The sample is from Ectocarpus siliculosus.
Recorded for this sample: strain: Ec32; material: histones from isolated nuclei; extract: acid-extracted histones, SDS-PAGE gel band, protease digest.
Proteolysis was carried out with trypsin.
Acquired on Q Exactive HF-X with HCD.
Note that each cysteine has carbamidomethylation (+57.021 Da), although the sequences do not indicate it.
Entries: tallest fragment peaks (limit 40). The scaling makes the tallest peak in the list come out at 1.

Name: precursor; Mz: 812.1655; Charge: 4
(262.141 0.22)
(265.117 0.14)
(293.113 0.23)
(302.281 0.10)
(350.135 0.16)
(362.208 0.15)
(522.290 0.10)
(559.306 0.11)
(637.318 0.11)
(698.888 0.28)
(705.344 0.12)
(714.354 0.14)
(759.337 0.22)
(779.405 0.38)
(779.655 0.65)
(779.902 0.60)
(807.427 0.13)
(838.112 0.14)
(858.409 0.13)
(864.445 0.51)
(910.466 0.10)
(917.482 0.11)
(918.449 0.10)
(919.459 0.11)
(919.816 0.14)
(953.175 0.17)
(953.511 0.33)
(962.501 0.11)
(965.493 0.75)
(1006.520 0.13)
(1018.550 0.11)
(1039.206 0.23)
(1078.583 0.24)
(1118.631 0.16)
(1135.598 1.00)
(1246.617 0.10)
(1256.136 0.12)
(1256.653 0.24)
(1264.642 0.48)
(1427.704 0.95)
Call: MPCTEDYLSLILNRLCVLHEKTPVSEK
Est. probability: 90%
Lower-ranked matches: n/a
Modifications: only the fixed ones
Precursor error: +1.1 ppm
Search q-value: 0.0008
Protein: Albumin (ALB, P02769)
Organism: Bos taurus
Residues whose order the peaks leave open: T4-L8, S9-L10, I11-L15, C16-H19, E20-T22, P23-K27
Assigned peaks: y26++++ M+1 at 779.66; y26++++ M+2 at 779.90; y26++++ at 779.41; y16-NH3++ at 953.51; y24+++ at 953.18; y19++ at 1118.63; y25+++ at 1006.52; y12-NH3++ at 705.34; y5 at 559.31; y17++ at 1018.55; y8 at 917.48; b15++ at 910.47